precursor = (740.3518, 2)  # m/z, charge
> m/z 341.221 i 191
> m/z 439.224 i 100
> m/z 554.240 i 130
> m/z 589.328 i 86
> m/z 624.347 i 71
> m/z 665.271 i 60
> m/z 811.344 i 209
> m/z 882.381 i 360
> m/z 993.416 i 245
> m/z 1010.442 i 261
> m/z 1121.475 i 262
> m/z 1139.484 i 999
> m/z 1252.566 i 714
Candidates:
1. NLIEQAEQDYEK: 0.99
Modified residues: none | Formula: C63H98N16O25 | Bond coverage: 6 of 11 | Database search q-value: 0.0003 | Precursor neutral mass: 1478.689 Da
Peaks accounted for:
1139.484  y9
1252.566  y10
882.381  y7
1121.475  y9-H2O
1010.442  y8
993.416  y8-NH3
811.344  y6
341.221  b3
554.240  y4
665.271  y5-NH3

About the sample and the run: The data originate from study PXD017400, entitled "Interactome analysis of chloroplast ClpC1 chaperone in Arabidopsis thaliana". The material is from Arabidopsis thaliana. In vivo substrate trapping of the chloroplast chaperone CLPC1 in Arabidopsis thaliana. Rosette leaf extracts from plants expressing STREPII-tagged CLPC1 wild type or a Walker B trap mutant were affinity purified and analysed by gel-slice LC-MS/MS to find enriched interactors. Conditions of this sample: material: rosette leaf, StrepTactin affinity eluate. The digesting enzyme was trypsin. For these measurements the instrument was Q Exactive.